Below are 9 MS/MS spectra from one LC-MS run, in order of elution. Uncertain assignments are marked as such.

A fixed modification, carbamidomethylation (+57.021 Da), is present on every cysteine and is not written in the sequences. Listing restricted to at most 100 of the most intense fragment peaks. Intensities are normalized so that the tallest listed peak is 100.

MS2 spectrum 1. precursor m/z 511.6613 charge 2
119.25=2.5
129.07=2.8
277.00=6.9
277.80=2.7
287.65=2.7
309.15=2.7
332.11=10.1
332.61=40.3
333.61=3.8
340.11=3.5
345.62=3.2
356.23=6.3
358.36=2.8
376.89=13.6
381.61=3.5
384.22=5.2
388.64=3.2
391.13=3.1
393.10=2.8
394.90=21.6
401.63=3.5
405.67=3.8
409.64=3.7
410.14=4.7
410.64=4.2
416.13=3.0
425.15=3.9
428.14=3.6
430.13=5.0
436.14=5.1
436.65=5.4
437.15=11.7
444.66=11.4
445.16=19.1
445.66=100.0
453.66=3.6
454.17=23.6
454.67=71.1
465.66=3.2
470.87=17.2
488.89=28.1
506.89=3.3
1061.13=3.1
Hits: no peptide assigned

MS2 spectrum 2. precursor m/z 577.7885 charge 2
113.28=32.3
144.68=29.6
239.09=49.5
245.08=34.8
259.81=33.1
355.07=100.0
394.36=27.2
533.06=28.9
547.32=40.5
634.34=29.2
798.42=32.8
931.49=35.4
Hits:
#1 EDIYSSAK[GG]K (confidence 0.65)
#2 EDIYSSAKK[GG] (confidence 0.10)
Peak identities (top candidate): y4 at 547.32, y5 at 634.34, b2 at 245.08

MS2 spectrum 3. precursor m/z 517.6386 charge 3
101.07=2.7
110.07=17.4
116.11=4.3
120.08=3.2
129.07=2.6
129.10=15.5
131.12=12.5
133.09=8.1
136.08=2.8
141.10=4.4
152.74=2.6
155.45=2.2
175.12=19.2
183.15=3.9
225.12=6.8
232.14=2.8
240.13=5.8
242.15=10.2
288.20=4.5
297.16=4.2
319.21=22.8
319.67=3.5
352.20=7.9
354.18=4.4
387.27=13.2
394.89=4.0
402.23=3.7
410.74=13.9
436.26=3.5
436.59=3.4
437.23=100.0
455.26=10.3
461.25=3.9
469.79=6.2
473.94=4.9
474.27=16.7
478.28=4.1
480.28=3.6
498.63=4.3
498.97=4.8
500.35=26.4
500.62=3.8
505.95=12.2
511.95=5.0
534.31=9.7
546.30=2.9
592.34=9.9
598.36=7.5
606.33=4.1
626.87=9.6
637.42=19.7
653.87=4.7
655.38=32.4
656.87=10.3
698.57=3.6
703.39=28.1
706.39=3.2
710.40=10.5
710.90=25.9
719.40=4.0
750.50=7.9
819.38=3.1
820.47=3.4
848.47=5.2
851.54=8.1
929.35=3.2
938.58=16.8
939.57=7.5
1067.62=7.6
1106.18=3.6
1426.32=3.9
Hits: none found

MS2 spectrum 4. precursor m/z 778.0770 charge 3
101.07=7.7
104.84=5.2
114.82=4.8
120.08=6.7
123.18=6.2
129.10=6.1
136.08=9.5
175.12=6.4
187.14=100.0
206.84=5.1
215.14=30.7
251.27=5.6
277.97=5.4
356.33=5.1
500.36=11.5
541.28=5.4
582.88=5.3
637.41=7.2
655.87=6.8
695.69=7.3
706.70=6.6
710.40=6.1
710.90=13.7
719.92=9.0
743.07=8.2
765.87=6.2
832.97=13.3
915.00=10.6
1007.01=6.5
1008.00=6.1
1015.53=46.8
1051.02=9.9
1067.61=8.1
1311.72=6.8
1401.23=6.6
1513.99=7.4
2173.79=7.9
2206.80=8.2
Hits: no confident match

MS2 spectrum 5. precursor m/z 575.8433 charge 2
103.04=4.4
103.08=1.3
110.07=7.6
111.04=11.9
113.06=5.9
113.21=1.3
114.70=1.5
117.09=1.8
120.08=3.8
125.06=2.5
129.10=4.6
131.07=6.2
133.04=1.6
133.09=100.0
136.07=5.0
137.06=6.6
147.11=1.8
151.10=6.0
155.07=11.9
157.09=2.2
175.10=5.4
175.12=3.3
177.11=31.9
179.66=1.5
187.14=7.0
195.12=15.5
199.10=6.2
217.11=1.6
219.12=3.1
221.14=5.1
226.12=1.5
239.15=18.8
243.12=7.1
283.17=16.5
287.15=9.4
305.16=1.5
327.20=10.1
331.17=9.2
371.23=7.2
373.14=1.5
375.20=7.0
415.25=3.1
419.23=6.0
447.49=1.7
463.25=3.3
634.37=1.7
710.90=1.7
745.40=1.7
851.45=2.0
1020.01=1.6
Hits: none found

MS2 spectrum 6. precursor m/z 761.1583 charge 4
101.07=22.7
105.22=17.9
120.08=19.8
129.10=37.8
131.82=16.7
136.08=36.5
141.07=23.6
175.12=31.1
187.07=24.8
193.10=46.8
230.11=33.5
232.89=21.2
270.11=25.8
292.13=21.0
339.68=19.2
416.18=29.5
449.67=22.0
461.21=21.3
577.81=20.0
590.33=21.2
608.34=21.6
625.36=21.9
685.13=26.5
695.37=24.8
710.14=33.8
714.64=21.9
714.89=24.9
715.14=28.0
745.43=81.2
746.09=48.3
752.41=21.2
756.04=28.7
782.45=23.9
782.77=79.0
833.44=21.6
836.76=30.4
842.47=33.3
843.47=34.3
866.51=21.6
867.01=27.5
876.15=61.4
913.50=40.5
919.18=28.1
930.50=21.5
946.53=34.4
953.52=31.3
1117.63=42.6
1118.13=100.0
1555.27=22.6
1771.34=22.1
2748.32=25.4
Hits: unassigned

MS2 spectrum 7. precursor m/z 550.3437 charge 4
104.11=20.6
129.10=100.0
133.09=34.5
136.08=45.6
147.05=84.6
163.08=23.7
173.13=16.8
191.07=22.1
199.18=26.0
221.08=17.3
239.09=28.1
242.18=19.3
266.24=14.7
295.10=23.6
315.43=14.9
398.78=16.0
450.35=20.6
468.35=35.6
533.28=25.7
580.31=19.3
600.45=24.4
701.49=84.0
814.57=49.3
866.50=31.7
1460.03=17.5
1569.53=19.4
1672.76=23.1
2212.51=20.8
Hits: not identified

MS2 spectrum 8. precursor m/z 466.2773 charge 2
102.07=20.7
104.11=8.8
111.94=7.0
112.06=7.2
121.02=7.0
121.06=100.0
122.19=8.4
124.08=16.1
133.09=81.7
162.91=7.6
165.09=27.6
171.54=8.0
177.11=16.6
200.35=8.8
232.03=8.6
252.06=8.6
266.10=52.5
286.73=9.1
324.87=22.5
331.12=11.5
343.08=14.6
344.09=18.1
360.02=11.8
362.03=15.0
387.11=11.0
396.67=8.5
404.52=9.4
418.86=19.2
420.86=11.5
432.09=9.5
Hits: unidentified

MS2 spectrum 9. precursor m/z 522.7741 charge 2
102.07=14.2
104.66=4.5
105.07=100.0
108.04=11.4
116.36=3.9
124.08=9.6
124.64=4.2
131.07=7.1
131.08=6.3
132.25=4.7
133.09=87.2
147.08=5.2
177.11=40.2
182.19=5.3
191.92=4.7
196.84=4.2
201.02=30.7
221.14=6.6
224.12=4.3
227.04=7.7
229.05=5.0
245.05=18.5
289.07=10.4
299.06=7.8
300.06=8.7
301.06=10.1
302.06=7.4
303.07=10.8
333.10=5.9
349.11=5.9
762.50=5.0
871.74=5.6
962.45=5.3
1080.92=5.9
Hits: unassigned

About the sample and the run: The specimen is from Homo sapiens. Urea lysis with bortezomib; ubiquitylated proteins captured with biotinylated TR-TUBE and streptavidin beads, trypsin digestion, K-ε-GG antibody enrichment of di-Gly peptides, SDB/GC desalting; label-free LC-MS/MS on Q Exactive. The sample: strain: HCT116; material: cells; health: colon carcinoma; treatment: untreated; dose: 0 M; time: 0 min; extract: di-Gly peptide enrichment of TUBE-captured ubiquitylated proteins. Enzyme: trypsin. The mass spectrometer used for acquisition was Q Exactive.